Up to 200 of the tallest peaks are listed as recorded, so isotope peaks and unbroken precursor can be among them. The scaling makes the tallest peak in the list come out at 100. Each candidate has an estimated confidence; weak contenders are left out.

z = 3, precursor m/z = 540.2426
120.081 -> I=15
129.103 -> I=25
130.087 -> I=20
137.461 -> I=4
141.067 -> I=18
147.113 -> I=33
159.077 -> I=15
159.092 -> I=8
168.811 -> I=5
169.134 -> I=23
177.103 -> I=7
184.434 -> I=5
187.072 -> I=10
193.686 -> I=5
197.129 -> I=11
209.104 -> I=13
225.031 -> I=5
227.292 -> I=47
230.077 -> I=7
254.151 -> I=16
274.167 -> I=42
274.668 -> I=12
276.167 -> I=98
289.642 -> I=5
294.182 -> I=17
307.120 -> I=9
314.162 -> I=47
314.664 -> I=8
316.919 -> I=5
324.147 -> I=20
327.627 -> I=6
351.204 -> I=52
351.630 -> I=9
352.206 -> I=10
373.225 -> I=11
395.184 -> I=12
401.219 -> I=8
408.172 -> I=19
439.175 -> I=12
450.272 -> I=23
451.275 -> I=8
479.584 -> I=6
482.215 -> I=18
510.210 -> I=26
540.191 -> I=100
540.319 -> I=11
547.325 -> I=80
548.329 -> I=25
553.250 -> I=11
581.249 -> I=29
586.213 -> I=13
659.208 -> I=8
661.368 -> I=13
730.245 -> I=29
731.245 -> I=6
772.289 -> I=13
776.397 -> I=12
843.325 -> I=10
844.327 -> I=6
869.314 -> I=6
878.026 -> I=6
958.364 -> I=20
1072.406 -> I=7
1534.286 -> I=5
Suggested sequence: ADWHAC(mmts)LDNPVGFK
Probability: 99%
Mods: methylthio (MMTS) blocking on C6
Chemical formula: C72H103N19O20S2
Calculated mass: 1617.7068 Da
Share of listed intensity explained: 59%
Backbone bonds with an ion: 11 of 13
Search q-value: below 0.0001
Measured neutral mass: 1617.706 Da
Labelled peaks: 120.081 imm(F), 129.103 y1-H2O+, 130.087 y1-NH3+, 147.113 y1+, 159.077 a2+, 159.092 imm(W), 169.134 int(PV-CO), 187.072 b2+, 197.129 int(PV), 209.104 int(HA), 230.077 int(DN), 254.151 int(PVG), 274.167 y5++, 274.668 y5++ isotope, 294.182 y2+, 324.147 int(WH), 351.204 y3+, 352.206 y3+ isotope, 395.184 int(WHA), 401.219 int(PVGF), 439.175 int(DWH), 450.272 y4+, 451.275 y4+ isotope, 482.215 a4+, 510.210 b4+, 547.325 y5+, 548.329 y5+ isotope, 553.250 a5+, 581.249 b5+, 661.368 y6+, 730.245 b6+, 731.245 b6+ isotope, 776.397 y7+, 843.325 b7+, 844.327 b7+ isotope, 958.364 b8+, 1072.406 b9+

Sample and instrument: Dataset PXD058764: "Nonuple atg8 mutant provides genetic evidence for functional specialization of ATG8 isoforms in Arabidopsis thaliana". The sample originates from Arabidopsis thaliana. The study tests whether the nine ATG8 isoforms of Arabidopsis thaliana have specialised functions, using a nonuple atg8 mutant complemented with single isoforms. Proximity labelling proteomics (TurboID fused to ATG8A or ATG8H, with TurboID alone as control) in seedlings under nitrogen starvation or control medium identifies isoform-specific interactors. The digestion used trypsin. Measured on Orbitrap Exploris 480 (HCD).